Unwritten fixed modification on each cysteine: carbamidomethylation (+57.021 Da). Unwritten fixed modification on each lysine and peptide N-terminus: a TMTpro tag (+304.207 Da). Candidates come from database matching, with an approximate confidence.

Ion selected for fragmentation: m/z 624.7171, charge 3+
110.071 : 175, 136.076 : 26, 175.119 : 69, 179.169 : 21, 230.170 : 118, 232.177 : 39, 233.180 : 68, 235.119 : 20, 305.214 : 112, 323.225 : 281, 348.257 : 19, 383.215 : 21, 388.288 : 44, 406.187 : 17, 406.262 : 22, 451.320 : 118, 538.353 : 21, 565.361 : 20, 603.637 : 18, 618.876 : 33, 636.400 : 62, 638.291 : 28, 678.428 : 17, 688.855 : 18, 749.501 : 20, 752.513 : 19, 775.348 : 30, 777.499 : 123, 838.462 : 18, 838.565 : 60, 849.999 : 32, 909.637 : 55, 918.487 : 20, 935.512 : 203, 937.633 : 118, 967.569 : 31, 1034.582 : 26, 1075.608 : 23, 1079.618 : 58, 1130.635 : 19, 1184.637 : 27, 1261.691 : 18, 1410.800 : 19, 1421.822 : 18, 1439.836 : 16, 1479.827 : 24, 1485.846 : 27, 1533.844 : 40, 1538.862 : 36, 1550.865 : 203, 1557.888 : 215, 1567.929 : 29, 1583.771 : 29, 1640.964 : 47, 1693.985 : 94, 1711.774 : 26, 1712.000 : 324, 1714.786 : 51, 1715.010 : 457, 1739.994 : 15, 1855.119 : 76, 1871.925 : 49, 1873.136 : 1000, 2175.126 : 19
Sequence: TKVPSDANK
Probability correct: 99%
Lower-ranked matches: nothing close
Modified residues: only the fixed ones; Formula: C64[13C]21H145N15[15N]6O24; Theoretical neutral mass: 1871.1298 Da; Precursor mass error: -0.2 ppm; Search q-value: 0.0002; Stretches of unproven order: S5-D6
Ions assigned: 305.214 intact tag, 406.262 b1, 451.320 y1, 565.361 y2, 618.876 b6²⁺, 636.400 y3, 838.462 y5, 838.565 b2, 909.637 a3, 918.487 y6-NH3, 935.512 y6, 937.633 b3, 1034.582 y7, 1421.822 b8

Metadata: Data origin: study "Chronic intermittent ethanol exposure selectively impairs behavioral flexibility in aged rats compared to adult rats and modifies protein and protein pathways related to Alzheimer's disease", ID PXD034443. Sample: Rattus norvegicus. The sample: material: hippocampus; time: aged (70 weeks old at start); tmt mix: ethanol gavage and water gavage rats; fraction: 11. Digest: trypsin. Spectrometer: Q Exactive HF.